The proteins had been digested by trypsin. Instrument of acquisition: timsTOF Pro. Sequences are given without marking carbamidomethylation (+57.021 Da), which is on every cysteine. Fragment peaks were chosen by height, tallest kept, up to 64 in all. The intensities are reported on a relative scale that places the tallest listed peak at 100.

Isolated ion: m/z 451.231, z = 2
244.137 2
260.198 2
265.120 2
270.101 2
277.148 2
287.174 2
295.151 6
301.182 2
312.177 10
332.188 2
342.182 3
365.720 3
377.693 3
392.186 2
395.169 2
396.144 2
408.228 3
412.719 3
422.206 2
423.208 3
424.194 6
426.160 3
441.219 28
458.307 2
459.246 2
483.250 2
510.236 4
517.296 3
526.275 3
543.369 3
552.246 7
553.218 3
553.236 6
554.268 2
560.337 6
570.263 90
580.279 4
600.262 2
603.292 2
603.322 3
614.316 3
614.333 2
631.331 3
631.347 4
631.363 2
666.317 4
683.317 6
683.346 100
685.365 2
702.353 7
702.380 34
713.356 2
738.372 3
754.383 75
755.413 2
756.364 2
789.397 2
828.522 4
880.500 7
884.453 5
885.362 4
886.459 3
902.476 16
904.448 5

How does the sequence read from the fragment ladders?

The neutral mass calculated from the precursor m/z 451.231 and charge 2+ is 900.447 Da.

y ions read from the C-terminal end; the starting point is water plus a proton (19.018):
y2 312.177: +293.159 = a gap, perhaps H + R
y3 441.219: +129.042 = E
y4 570.263: +129.044 = E
y5 683.346: +113.083 = L/I
y6 754.383: +71.037 = A
Remainder from the last y ion to MH+: 147.07 = F

Together the steps give FALEE<293.159>, with each open stretch written as its mass. L is written for L/I.

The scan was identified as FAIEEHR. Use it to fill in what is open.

293.159: HR, 293.160 by calculation
Calculated mass 900.445 Da; observed 900.447 Da.

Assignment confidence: 99%
Labelled peaks:
312.177: y2
441.219: y3
570.263: y4
683.346: y5
754.383: y6
377.693: y6++
295.151: y2-NH3
423.208: y3-H2O
424.194: y3-NH3
552.246: y4-H2O
553.236: y4-NH3
666.317: y5-NH3